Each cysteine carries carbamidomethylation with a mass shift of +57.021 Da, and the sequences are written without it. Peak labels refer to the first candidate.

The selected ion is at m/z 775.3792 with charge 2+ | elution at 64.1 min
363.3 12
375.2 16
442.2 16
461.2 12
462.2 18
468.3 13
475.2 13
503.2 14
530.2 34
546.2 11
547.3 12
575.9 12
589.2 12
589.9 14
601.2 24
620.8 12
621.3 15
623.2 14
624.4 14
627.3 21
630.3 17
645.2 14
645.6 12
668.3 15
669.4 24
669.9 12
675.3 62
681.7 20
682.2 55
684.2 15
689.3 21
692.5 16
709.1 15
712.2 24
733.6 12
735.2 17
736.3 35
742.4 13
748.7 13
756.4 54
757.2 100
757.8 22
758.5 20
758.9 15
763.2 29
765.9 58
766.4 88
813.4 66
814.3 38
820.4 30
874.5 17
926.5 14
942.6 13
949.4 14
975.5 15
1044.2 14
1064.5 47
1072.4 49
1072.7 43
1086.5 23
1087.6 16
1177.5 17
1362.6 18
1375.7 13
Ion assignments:
462.2: y4+
733.6: y7+ +GTL
820.4: y8+ +S
949.4: y9+ +E
1064.5: y10+ +D
1177.5: y11+ +L
601.2: b6+
874.5: b9+ +ESG
975.5: b10+ +T
468.3: b5-H2O+
712.2: b7-H2O+
766.4: precursor-H2O++
Sequences that fit:
* ATVTLDESGTLDEAK - 99%
Modified residues: none
Elemental formula: C64H108N16O28
Backbone bonds with an ion: 8 of 14
Species: Prymnesium parvum
Measured neutral mass: 1548.744 Da

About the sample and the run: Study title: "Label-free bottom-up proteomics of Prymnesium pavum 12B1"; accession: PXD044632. This sample is of Prymnesium parvum origin. Sample details: strain: 12B1; material: lyophilized cell pellet; extract: tryptic peptides (urea/SDS lysate). Digestion: trypsin. MS2 spectra: CID, acquired on Orbitrap Fusion. Fragments were measured at unit resolution, so match them within 0.5 m/z.